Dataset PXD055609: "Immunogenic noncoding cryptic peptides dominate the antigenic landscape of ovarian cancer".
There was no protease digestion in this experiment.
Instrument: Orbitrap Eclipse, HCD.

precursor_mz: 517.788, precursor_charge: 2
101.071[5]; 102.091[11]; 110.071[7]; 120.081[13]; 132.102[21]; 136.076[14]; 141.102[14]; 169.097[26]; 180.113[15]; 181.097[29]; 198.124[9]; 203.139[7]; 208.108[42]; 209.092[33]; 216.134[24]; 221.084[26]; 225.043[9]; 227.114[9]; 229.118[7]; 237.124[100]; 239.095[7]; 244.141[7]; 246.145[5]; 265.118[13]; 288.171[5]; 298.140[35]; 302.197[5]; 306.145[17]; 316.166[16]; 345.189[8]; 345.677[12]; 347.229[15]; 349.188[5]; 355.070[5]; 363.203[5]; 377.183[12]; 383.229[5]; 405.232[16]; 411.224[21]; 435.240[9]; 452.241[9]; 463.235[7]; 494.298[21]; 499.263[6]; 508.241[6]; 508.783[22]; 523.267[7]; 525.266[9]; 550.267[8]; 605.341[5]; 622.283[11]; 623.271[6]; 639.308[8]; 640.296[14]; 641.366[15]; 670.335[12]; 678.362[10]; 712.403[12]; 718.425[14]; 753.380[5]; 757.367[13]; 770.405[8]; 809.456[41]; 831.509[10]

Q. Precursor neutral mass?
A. The neutral mass is 1033.561 Da, from (m/z − 1.00728) × 2.

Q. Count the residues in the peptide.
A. 9 residues in total.

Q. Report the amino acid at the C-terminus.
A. Leucine or isoleucine, i.e. L/I.

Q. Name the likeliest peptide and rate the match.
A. QPPAFFSKL
Estimated confidence: 0.99

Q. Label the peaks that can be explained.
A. 208.108: b2-H2O; 809.456: y7; 209.092: b2-NH3; 508.783: prec-H2O^2; 132.102: y1; 494.298: y4; 306.145: b3-NH3; 405.232: y7^2; 316.166: PAF internal; 347.229: y3; 641.366: y5; 757.367: b7-H2O; 120.081: F immonium; 670.335: b6-H2O; 712.403: y6; 377.183: b4-NH3; 678.362: PAFFSK internal; 198.124: a2; 452.241: b8^2; 550.267: PAFFS internal; 345.189: FSK-H2O internal; 523.267: b5-H2O; 463.235: PAFF internal; 101.071: a1; 363.203: FSK internal

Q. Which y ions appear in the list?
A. y1, y3, y4, y5, y6 and y7.

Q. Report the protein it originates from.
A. Nuclear receptor corepressor 2 (NCOR2, Q9Y618), residues 2264 to 2272.

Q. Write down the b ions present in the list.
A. b8.